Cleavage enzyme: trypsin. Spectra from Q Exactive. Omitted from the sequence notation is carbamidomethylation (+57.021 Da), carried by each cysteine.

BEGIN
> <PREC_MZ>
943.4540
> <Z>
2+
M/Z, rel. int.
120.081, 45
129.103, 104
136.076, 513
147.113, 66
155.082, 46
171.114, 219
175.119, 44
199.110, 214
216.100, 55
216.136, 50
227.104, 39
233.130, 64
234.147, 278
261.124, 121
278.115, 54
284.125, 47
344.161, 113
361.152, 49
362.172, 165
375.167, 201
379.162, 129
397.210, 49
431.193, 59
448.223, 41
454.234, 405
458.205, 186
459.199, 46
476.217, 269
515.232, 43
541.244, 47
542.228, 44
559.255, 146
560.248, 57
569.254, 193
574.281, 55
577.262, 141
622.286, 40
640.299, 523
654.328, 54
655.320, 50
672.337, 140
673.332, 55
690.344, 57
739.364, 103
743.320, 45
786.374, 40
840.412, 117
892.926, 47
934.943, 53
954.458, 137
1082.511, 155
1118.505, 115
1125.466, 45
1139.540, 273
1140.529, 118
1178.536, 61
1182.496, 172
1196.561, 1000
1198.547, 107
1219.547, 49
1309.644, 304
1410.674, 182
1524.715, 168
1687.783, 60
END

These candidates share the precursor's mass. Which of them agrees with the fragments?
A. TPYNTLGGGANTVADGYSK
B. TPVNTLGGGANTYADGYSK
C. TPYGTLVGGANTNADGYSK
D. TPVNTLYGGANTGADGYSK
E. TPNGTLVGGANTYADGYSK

A = TPYNTLGGGANTVADGYSK. b and y ions that find a matching peak: 23 for A, 9 for B, 11 for C, 9 for D and 9 for E.

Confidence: near certain, 99%
What each peak is: {"147.113": "y1", "234.147": "y2", "397.210": "y3", "454.234": "y4", "569.254": "y5", "640.299": "y6", "739.364": "y7", "840.412": "y8", "954.458": "y9", "1082.511": "y11", "1139.540": "y12", "1196.561": "y13", "1309.644": "y14", "655.320": "y14++", "1410.674": "y15", "1524.715": "y16", "1687.783": "y17", "892.926": "y18++", "199.110": "b2", "362.172": "b3", "476.217": "b4", "577.262": "b5", "690.344": "b6", "129.103": "y1-H2O", "216.136": "y2-H2O", "622.286": "y6-H2O", "1178.536": "y13-H2O", "344.161": "b3-H2O", "458.205": "b4-H2O", "559.255": "b5-H2O", "672.337": "b6-H2O", "673.332": "b6-NH3", "786.374": "b8-H2O", "171.114": "a2", "448.223": "a4", "934.943": "precursor-NH3++", "216.100": "NT internal", "233.130": "PY-CO internal", "261.124": "PY internal", "278.115": "YN internal", "361.152": "YNT-H2O internal", "375.167": "PYN internal", "379.162": "YNT internal", "136.076": "Imm-Y"}